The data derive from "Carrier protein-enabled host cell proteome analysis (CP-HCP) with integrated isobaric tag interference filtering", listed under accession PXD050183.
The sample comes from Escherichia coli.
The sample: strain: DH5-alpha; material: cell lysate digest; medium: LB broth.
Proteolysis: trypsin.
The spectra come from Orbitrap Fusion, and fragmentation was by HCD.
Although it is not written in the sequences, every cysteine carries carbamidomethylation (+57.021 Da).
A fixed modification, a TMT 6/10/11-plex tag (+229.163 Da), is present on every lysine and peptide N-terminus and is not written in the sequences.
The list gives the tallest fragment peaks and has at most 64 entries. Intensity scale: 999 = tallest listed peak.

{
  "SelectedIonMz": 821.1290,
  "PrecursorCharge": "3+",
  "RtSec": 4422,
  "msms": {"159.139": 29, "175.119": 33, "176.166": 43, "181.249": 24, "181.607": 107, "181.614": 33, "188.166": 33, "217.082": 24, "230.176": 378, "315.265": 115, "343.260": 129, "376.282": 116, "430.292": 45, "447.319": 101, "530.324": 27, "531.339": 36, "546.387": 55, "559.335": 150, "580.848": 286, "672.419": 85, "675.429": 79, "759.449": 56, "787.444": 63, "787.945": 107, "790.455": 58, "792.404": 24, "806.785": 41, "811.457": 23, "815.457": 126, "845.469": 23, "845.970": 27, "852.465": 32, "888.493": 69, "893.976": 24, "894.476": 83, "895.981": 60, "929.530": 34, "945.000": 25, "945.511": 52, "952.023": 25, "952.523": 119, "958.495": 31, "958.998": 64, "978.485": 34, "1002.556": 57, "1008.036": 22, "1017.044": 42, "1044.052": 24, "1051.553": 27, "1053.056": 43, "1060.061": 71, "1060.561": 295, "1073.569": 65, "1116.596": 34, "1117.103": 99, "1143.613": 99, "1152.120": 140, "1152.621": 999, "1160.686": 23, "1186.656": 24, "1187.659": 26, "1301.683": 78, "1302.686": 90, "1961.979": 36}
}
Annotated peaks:
a1	315.27
b1	343.26
y1	376.28
b2	430.29
y2	447.32
y7++	530.32
a3	531.34
y3	546.39
b3	559.34
y8++	580.85
b4	672.42
y4	675.43
b5	759.45
y12++	787.44
y12++ isotope	787.95
y5	790.46
precursor-NH3+++	815.46
b6	888.49
b14++	893.98
y6-NH3	929.53
b7	945.51
y15++	952.02
b15++	958.50
b15++ isotope	959.00
b16++	1008.04
y17-NH3++	1051.55
y17++	1060.06
b8	1073.57
y8	1160.69
b9	1186.66
b9 isotope	1187.66
b10	1301.68
b10 isotope	1302.69
Top hit: ISELSEGQIDTLRDEVAK, 99%
Formula: C100[13C]8H183N25[15N]2O37
Monoisotopic mass: 2460.3477 Da
Precursor error: +7.1 ppm
Residues whose order the peaks leave open: L12-R13